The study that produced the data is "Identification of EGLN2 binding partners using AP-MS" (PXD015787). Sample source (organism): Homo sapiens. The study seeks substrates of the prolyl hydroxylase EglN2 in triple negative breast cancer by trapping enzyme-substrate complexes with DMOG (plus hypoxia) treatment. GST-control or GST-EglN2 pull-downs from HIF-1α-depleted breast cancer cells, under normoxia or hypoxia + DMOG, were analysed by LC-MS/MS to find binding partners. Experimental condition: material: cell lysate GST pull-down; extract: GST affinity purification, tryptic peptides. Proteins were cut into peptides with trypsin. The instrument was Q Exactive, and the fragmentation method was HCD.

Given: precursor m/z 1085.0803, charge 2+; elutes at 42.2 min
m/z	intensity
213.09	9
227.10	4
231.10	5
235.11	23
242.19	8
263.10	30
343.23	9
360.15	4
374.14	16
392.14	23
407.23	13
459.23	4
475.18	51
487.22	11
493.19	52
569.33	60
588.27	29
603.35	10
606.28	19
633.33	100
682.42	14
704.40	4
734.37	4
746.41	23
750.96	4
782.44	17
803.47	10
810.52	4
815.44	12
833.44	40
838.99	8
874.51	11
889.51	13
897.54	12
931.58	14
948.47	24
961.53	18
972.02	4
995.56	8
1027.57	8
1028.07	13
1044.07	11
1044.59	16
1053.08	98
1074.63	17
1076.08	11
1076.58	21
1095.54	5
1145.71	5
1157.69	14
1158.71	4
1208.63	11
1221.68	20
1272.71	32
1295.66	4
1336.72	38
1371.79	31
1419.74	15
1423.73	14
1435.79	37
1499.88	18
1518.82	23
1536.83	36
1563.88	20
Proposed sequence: DFETLKVDFLSKLPEM[+15.9949]LK
Est. probability: 0.99
Other candidates: none in contention
Modifications: oxidation on M16
Calculated mass: 2168.1439 Da
Precursor error: +1.0 ppm
Intensity explained: 91%
Cleavages seen: 14 of 17
From protein: Glutathione S-transferase class-mu 26 kDa isozyme (P08515)
Species: Schistosoma japonicum
Observed mass: 2168.146 Da
Stretches of unproven order: P14-E15, M16-K18
Ion assignments: [(213.09, "internal-ET-H2O"), (227.10, "internal-PE"), (231.10, "internal-ET"), (235.11, "a2"), (242.19, "y2-H2O"), (263.10, "b2"), (343.23, "y3-CH4SO"), (374.14, "b3-H2O"), (392.14, "b3"), (407.23, "y3"), (475.18, "b4-H2O"), (487.22, "internal-LPEM[+15.9949]"), (493.19, "b4"), (569.33, "y5-CH4SO"), (588.27, "b5-H2O"), (606.28, "b5"), (633.33, "y5"), (682.42, "y6-CH4SO"), (734.37, "b6"), (746.41, "y6"), (782.44, "y13^2"), (815.44, "b7-H2O"), (833.44, "b7"), (838.99, "y14^2"), (874.51, "y7"), (889.51, "y15^2"), (897.54, "y8-CH4SO"), (948.47, "b8"), (961.53, "y8"), (995.56, "y17-CH4SO^2"), (1027.57, "y17^2"), (1028.07, "y17^2+i"), (1053.08, "precursor-CH4SO^2"), (1074.63, "y9"), (1076.08, "precursor-H2O^2"), (1076.58, "precursor-NH3^2"), (1095.54, "b9"), (1157.69, "y10-CH4SO"), (1208.63, "b10"), (1221.68, "y10"), (1272.71, "y11-CH4SO"), (1295.66, "b11"), (1336.72, "y11"), (1371.79, "y12-CH4SO"), (1423.73, "b12"), (1435.79, "y12"), (1499.88, "y13-CH4SO"), (1518.82, "b13-H2O"), (1536.83, "b13"), (1563.88, "y13")]